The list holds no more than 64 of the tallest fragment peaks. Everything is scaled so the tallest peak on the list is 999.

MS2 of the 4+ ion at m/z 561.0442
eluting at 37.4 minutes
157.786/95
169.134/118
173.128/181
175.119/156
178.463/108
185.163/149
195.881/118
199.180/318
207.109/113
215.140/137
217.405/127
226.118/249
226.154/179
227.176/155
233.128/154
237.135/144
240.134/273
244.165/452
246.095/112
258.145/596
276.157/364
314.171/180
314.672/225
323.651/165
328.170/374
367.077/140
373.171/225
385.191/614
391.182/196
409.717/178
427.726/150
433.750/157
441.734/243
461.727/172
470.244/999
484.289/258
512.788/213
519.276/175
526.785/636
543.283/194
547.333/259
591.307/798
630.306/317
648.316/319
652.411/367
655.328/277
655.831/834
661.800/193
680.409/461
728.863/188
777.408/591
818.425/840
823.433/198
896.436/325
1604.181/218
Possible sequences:
1. RPYTHNLGLEEIGIEKDEK, high, 99%
Elemental formula: C98H157N27O33; Calculated monoisotopic mass: 2240.1437 Da; Error: +1.8 ppm; Protein's organism: Diaphorina citri; Neutral mass: 2240.148 Da; Residues whose order the peaks leave open: R1-H5, G13-I14, E18-K19
Identified fragments: [(237.135, "b2-NH3+"), (258.145, "y2-H2O+"), (276.157, "y2+"), (328.170, "b5++"), (373.171, "y3-H2O+"), (385.191, "b6++"), (391.182, "y3+"), (409.717, "y7++"), (441.734, "b7++"), (461.727, "b8-NH3++"), (470.244, "b8++"), (519.276, "y4+"), (526.785, "b9++"), (591.307, "b10++"), (630.306, "y5-H2O+"), (648.316, "y5+"), (655.328, "b5+"), (655.831, "b11++"), (818.425, "y7+")]

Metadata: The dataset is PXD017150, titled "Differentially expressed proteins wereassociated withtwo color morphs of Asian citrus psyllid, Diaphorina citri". The sample analysed here came from Diaphorina citri. The proteins had been digested by trypsin. MS instrument: Q Exactive.